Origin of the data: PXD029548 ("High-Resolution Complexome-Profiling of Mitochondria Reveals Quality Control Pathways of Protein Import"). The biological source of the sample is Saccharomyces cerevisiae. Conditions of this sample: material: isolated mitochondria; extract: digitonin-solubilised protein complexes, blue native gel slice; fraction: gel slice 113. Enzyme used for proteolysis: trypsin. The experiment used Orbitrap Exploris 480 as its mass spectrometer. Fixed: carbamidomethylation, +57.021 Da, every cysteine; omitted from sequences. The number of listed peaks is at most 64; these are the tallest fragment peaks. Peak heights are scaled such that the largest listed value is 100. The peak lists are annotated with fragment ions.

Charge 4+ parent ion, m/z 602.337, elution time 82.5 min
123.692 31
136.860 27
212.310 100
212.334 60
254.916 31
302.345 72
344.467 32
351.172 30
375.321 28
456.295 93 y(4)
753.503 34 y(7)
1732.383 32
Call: QKPPKDVPEVYPQM(+15.99)LALPIAR (tentative)